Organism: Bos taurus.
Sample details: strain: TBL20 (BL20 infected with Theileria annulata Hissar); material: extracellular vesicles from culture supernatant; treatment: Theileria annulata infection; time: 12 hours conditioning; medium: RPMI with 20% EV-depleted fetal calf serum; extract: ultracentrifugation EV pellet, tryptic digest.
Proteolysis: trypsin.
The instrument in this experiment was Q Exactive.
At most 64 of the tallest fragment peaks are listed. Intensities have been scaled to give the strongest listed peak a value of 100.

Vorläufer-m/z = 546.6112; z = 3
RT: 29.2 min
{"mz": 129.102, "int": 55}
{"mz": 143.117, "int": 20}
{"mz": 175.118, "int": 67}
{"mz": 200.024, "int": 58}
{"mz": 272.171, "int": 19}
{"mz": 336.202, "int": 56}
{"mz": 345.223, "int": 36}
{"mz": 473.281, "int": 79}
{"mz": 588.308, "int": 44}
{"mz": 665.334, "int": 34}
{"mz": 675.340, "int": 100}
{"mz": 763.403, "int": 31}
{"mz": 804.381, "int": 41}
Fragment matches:
y1	175.118
y3	345.223
y4	473.281
y5	588.308
y6	675.340
y7	804.381
b3	336.202
b8	763.403
Possible sequences:
* VVHLAEGGAESDQAVR (near certain, 99%)
Elemental formula: C68H112N22O25
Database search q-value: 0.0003
Protein match: Protein FAM234A (FAM234A, Q2HJE5)
Position in protein: 525-540
Residues the ladder does not order: V1-H3, L4-G8, A14-V15